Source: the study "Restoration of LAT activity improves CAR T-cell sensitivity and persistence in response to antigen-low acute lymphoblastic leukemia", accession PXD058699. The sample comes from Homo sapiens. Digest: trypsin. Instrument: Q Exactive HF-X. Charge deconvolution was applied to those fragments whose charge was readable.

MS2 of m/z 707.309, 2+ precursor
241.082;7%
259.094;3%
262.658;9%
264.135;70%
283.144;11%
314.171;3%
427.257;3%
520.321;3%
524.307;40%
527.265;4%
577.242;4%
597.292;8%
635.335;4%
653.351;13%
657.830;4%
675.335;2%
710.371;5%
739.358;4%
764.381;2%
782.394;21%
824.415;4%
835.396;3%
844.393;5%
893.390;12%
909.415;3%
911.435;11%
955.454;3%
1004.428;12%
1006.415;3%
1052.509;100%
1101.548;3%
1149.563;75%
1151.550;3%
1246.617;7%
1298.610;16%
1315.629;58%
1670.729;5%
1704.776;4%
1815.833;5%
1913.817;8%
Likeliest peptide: S(+79.97)PPPMNLGMNNR(+6.02) (99%)
Formula: C48[13C]6H91N18O20PS2; Calculated mass: 1412.6037 Da; Matched intensity: 49%; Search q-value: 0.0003; Source protein: Myocyte-specific enhancer factor 2C (MEF2C, Q06413); Protein positions: 240-251; Measured neutral mass: 1412.603 Da; Residues whose order the peaks leave open: G8-R12
Fragment annotation: 264.135: b3-H3PO4, 597.292: y5, 710.371: y6, 824.415: y7, 955.454: y8, 1052.509: y9, 1149.563: y10, 1246.617: y11